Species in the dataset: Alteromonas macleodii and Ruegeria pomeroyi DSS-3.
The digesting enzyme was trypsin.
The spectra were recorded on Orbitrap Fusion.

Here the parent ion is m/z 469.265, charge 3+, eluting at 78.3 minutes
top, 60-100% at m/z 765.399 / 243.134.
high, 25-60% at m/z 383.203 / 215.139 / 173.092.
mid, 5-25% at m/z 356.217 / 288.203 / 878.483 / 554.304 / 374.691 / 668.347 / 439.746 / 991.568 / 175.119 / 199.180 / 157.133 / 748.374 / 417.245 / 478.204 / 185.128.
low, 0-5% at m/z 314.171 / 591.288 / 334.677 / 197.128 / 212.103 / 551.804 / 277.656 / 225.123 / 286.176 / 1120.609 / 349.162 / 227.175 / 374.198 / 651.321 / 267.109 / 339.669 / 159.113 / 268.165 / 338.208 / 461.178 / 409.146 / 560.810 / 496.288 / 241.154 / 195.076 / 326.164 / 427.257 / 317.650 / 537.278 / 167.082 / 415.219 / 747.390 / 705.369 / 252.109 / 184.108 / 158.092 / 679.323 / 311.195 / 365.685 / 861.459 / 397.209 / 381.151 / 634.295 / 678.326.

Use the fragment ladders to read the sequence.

At charge 3+, a precursor m/z of 469.265 gives a neutral mass of 1404.773 Da.

Reading from the C-terminal end, the y series starts at water plus a proton (19.018):
y1 175.119: +156.101 = R
y2 288.203: +113.084 = L/I
y3 417.245: +129.042 = E
y4 554.304: +137.059 = H
y5 668.347: +114.043 = N
y6 765.399: +97.052 = P
y7 878.483: +113.084 = L/I
y8 991.568: +113.085 = L/I
y9 1120.609: +129.041 = E
Last y ion to MH+: 285.17 = a stretch that the mass alone does not identify

b ladder as read from the N-terminus, with a proton (1.007) as the base:
b2 173.092: +172.085 = a gap that could be A + T
b3 286.176: +113.084 = L/I
b4 415.219: +129.043 = E

From these steps alone: {172.085}LELLPNHELR. Leu and Ile weigh the same, so both are written L.

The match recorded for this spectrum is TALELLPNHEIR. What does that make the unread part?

The gap of 172.085 is TA, calculated 172.085.
The whole peptide comes to 1404.773 Da, against 1404.773 measured.

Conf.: confident
Fragment ions:
765.40  y(6)
243.13  LE internal
383.20  y(6)++
215.14  LE-CO internal
173.09  b(2)
356.22  LEL internal
288.20  y(2)
878.48  y(7)
554.30  y(4)
374.69  y(6)-NH3++
668.35  y(5)
439.75  y(7)++
991.57  y(8)
175.12  y(1)
199.18  LL-CO internal
157.13  AL-CO internal
748.37  y(6)-NH3
417.25  y(3)
478.20  PNHE internal
185.13  AL internal
314.17  ALE internal
591.29  PNHEI internal
334.68  y(5)++
212.10  PN internal
551.80  y(9)-H2O++
277.66  y(4)++
225.12  LE-H2O internal
286.18  b(3)
1120.61  y(9)
349.16  PNH internal
227.18  LL internal
374.20  y(6)-H2O++
651.32  y(5)-NH3
267.11  HE internal
268.17  b(3)-H2O
338.21  LEL-H2O internal
560.81  y(9)++
496.29  y(8)++
326.16  y(5)-NH3++
427.26  ALEL internal
537.28  y(4)-NH3
415.22  b(4)
747.39  y(6)-H2O
252.11  NH internal
184.11  PN-CO internal
158.09  y(1)-NH3
861.46  y(7)-NH3
397.21  b(4)-H2O
381.15  NHE internal